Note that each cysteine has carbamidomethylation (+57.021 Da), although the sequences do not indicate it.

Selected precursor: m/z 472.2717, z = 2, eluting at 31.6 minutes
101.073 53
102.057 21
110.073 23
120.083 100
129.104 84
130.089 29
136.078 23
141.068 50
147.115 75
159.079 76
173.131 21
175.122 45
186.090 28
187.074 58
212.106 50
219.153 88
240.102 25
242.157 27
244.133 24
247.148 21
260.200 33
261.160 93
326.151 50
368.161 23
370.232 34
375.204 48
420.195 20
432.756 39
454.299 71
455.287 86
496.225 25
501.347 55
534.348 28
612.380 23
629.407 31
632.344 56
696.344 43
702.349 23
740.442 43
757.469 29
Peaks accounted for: 147.115 = y1 +K, 260.200 = y2 +L, 501.347 = y5 +GAL, 629.407 = y6 +Q, 757.469 = y7 +Q, 187.074 = b2 +GE, 129.104 = y1-H2O, 130.089 = y1-NH3, 612.380 = y6-NH3, 740.442 = y7-NH3, 159.079 = a2, 101.073 = Imm-Q, 102.057 = Imm-E
Sequence: GEQQGALLK
Reliability: near certain, 99%
Molecular formula: C40H70N12O14; Monoisotopic mass: 942.5134 Da; Precursor mass error: +16.3 ppm; Matched intensity: 34%; Backbone bonds with an ion: 5 of 8; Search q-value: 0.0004; Observed mass: 942.529 Da; Residues whose order the peaks leave open: G1-E2, G5-L7

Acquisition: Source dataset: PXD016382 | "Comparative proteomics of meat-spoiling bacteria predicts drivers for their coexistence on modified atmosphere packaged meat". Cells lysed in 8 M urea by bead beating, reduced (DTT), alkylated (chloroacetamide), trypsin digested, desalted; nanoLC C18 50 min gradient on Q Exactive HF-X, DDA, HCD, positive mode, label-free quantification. Sample conditions: material: bacterial cells; medium: meat simulation medium; time: exponential growth phase. Protease: trypsin. Run on Q Exactive HF-X, fragmented with HCD.